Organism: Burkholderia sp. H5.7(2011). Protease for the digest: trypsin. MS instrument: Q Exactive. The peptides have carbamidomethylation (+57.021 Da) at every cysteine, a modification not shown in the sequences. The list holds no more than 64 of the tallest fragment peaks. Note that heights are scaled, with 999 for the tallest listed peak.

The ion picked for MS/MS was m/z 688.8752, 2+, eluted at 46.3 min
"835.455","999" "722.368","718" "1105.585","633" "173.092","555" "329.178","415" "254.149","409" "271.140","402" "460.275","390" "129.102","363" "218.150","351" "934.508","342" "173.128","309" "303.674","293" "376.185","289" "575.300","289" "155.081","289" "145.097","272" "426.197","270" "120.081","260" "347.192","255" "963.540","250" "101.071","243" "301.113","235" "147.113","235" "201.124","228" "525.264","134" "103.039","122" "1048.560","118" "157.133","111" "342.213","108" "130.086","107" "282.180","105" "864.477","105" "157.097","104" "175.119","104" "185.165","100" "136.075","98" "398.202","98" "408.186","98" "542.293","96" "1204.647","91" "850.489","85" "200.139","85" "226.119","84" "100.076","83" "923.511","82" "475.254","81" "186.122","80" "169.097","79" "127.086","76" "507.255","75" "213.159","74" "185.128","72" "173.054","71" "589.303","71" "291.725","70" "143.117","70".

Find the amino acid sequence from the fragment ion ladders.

The neutral mass calculated from the precursor m/z 688.8752 and charge 2+ is 1375.736 Da.

Reading from the C-terminal end, the y series starts at water plus a proton (19.018):
y1 147.113: +128.095 = K
y2 218.150: +71.037 = A
y3 347.192: +129.042 = E
y4 460.275: +113.083 = L/I
y5 575.300: +115.025 = D
y6 722.368: +147.068 = F
y7 835.455: +113.087 = L/I
y8 934.508: +99.053 = V
y9 1048.560: +114.052 = N
y10 1105.585: +57.025 = G
y11 1204.647: +99.062 = V
Subtract the last y ion from the whole peptide (MH+): 172.10 = a gap that may be A + T (this step gives no order)

With a proton (1.007) as the starting point, the b ladder from the N-terminus reads:
b2 173.092: +172.085 = a gap that may be A + T (this step gives no order)
b? 329.178: +156.086 = a gap that may be R, or G + V (this step gives no order)
b? 542.293: +213.115 = a gap that may be G + R, or N + V (this step gives no order)

The steps fix [172.085 Da]VGNVLFDLEAK, where a mass stands for residues that they leave open. Each L may be isoleucine.

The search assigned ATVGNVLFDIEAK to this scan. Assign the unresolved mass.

172.085 Da is AT, whose residues add up to 172.085.
Its calculated mass is 1375.735 Da, and the precursor gives 1375.736.

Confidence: 0.99
Fragment ions:
* 835.46 = y7
* 722.37 = y6
* 1105.59 = y10
* 173.09 = b2
* 329.18 = b4
* 254.15 = b3-18
* 271.14 = internal VGN
* 460.28 = y4
* 129.10 = y1-18
* 218.15 = y2
* 934.51 = y8
* 376.19 = internal LFD
* 575.30 = y5
* 155.08 = b2-18
* 145.10 = a2
* 426.20 = b5-17
* 120.08 = imm(F)
* 347.19 = y3
* 147.11 = y1
* 201.12 = y2-17
* 525.26 = b6-17
* 1048.56 = y9
* 130.09 = y1-17
* 157.10 = internal VG
* 185.17 = internal VL-28
* 542.29 = b6
* 1204.65 = y11
* 200.14 = y2-18
* 475.25 = internal VLFD
* 213.16 = internal VL